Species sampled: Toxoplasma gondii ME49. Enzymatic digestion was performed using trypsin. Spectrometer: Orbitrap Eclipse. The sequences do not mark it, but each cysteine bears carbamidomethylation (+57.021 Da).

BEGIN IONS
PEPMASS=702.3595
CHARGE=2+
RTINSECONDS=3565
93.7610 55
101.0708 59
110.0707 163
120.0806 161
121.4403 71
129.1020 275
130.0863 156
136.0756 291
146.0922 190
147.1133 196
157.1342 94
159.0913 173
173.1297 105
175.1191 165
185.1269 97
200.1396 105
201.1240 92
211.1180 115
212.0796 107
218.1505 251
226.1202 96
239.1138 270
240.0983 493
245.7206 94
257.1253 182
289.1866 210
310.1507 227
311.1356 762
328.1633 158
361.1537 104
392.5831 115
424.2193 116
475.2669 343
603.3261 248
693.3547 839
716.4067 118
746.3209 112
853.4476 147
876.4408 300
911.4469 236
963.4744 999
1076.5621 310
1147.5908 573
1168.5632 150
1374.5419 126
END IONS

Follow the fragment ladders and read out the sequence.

The 2+ precursor ion, m/z 702.3595, has neutral mass 1402.704 Da.

Reading from the C-terminal end, the y series starts at water plus a proton (19.018):
y1 147.1133: +128.0955 = K
y2 218.1505: +71.0372 = A
y3 289.1866: +71.0361 = A
y4 475.2669: +186.0803 = W
y5 603.3261: +128.0592 = Q
y6 716.4067: +113.0806 = L/I
y7 876.4408: +160.0341 = C(+57.02)
y8 963.4744: +87.0336 = S
y9 1076.5621: +113.0877 = L/I
y10 1147.5908: +71.0287 = A
Going from the last y ion to the whole peptide (MH+): 256.12 = possibly Q + Q

In the b series, reading runs from the N-terminus and begins at a proton (1.007):
b2 257.1253: +256.1180 = possibly Q + Q
b3 328.1633: +71.0380 = A

Putting the steps together: {256.1180}ALSCLQWAAK. This is not a full sequence. Any L could be I.

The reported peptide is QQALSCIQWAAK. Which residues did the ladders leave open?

QQ accounts for the 256.1180 gap (calc. 256.117).
Its calculated mass is 1402.703 Da, and the precursor gives 1402.704.

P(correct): 0.99
Ion assignments: 963.4744 y8; 693.3547 precursor-H2O(2+); 311.1356 b3-NH3; 1147.5908 y10; 240.0983 b2-NH3; 475.2669 y4; 1076.5621 y9; 876.4408 y7; 129.1020 y1-H2O; 239.1138 b2-H2O; 218.1505 y2; 603.3261 y5; 911.4469 b8-H2O; 310.1507 b3-H2O; 289.1866 y3; 147.1133 y1; 257.1253 b2; 159.0913 immonium W; 328.1633 b3; 130.0863 y1-NH3; 1168.5632 b10-H2O; 716.4067 y6; 424.2193 b4-NH3; 200.1396 y2-H2O; 361.1537 int(LSC); 185.1269 int(AL); 157.1342 int(AL-CO); 201.1240 y2-NH3; 101.0708 a1